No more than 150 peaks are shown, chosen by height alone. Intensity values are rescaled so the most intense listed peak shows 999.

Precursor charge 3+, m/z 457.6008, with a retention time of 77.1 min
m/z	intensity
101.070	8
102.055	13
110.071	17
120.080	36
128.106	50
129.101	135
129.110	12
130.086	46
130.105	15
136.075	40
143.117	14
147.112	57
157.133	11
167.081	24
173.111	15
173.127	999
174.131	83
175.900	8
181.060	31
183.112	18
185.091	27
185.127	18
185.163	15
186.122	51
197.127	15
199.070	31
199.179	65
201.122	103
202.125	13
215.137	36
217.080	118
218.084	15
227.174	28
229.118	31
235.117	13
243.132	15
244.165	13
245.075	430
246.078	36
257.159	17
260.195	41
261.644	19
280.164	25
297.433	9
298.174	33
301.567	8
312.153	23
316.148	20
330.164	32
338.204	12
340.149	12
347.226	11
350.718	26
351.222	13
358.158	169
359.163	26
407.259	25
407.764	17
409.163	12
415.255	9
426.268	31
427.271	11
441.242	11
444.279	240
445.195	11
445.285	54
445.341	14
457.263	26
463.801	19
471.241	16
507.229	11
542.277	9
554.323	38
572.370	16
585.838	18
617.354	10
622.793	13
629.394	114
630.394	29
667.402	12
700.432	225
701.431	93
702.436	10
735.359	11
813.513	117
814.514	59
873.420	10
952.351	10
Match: SLDEIIASK[Methyl]PGVK 65%
Observed mass: 1369.781 Da
Identified fragments:
147.112: y_1 +K
629.394: y_6
700.432: y_7 +A
350.718: y_7^2
813.513: y_8 +I
407.259: y_8^2
463.801: y_9^2 +I
585.838: y_11^2 +DE
201.122: b_2 +SL
316.148: b_3 +D
445.195: b_4 +E
129.101: y_1-H2O
130.086: y_1-NH3
183.112: b_2-H2O
173.127: a_2
157.133: internal IA-CO
185.127: internal IA
199.179: internal II-CO
215.137: internal EI-CO
217.080: internal DE-CO
227.174: internal II
229.118: internal LD
243.132: internal EI
245.075: internal DE
340.149: internal LDE-H2O
358.158: internal LDE
471.241: internal LDEI
102.055: immonium E
130.105: y_1-H2O+i
174.131: a_2+i
202.125: b_2+i
218.084: internal DE-CO+i
246.078: internal DE+i
351.222: y_7^2+i
359.163: internal LDE+i
407.764: y_8^2+i
630.394: y_6+i
701.431: y_7+i
702.436: y_7+2i
814.514: y_8+i

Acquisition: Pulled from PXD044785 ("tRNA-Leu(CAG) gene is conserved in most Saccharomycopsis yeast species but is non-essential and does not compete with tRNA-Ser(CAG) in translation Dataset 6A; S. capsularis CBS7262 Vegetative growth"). The sample was prepared from Saccharomycopsis capsularis. Sample conditions: strain: CBS7262; material: cells; time: vegetative growth, 3 days; medium: YPD agar. Protease for the digest: trypsin. MS/MS on Q Exactive, fragmentation by HCD.